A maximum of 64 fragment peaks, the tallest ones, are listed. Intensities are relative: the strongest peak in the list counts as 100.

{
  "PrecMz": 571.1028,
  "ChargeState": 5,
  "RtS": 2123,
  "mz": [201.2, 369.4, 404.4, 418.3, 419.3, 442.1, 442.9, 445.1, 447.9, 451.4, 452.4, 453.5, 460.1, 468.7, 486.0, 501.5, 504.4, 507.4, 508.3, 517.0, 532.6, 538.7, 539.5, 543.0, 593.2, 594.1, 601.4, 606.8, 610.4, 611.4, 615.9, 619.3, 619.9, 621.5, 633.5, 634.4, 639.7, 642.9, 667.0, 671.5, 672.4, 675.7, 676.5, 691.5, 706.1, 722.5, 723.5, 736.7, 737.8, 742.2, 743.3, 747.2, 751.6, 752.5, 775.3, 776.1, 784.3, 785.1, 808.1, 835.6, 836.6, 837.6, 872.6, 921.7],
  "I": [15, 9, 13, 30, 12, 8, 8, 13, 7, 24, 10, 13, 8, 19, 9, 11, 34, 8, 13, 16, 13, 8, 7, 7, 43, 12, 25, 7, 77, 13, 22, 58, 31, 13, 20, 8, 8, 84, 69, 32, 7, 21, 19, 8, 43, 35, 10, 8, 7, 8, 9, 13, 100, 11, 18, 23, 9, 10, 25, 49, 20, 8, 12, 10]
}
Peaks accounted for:
y4²⁺	404.4
y8²⁺	619.3
y11²⁺	784.3
y16³⁺	706.1
b1²⁺	369.4
b3²⁺	507.4
b5²⁺	593.2
b6²⁺	642.9
b7²⁺	671.5
b8²⁺	751.6
b9²⁺	808.1
b10²⁺	872.6
y10³⁺ or y6²⁺	504.4
Candidate peptides: {"[+304.2054]-K[+304.2054]M[+15.9949]EDGVGC[+57.0215]LETAEEAK[+304.2054]R": "99%"}
Modified residues: an iTRAQ 8-plex tag on the N-terminus, an iTRAQ 8-plex tag on K1, oxidation on M2, carbamidomethylation on C8 and an iTRAQ 8-plex tag on K16; Elemental formula: C98[13C]21H203N32[15N]3O40S2; Matched intensity: 36%; Bond coverage: 9 of 16; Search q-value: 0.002; Source protein: Myosin-9 (Myh9, Q62812); Neutral mass: 2850.478 Da

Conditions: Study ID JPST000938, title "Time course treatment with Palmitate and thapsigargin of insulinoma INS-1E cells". The sample analysed here came from Rattus rattus. Experimental condition: material: INS-1E insulinoma cells; strain: INS-1E. Protease used: trypsin. Fragmentation: CID; instrument: LTQ Orbitrap Velos. Fragments were measured at unit resolution, so match them within 0.5 m/z.